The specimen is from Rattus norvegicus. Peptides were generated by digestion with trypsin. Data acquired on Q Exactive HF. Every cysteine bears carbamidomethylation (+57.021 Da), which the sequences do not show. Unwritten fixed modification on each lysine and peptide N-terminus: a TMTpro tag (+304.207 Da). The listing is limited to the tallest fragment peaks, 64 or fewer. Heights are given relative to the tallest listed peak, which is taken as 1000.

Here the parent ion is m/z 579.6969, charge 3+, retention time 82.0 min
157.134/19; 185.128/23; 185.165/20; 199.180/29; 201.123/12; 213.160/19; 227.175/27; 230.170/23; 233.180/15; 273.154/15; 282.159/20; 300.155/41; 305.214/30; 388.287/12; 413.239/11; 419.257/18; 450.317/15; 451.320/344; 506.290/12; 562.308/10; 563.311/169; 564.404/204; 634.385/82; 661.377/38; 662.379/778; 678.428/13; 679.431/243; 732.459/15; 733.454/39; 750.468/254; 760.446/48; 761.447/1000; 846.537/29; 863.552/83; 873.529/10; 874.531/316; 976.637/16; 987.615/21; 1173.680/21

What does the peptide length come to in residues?
Peptide length = 11 residues.

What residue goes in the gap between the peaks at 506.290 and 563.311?
Observed difference: 57.021. Matching residue: glycine (G). Residue mass: 57.021.

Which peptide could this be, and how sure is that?
NSGVVILADLK [0.99]

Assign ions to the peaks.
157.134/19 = int LA-CO; 185.128/23 = int LA; 185.165/20 = int VI-CO; 199.180/29 = int IL-CO; 201.123/12 = none; 213.160/19 = int VI; 227.175/27 = int IL; 230.170/23 = none; 233.180/15 = none; 273.154/15 = none; 282.159/20 = none; 300.155/41 = int LAD; 305.214/30 = whole tag; 388.287/12 = none; 413.239/11 = int ILAD; 419.257/18 = b1+; 450.317/15 = none; 451.320/344 = y1+; 506.290/12 = b2+; 562.308/10 = none; 563.311/169 = b3+; 564.404/204 = y2+; 634.385/82 = a4+; 661.377/38 = none; 662.379/778 = b4+; 678.428/13 = none; 679.431/243 = y3+; 732.459/15 = y4-H2O+; 733.454/39 = a5+; 750.468/254 = y4+; 760.446/48 = none; 761.447/1000 = b5+; 846.537/29 = a6+; 863.552/83 = y5+; 873.529/10 = none; 874.531/316 = b6+; 976.637/16 = y6+; 987.615/21 = b7+; 1173.680/21 = b9+

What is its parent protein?
Copine-7 (Cpne7, H1UBN0), residues 277 to 287.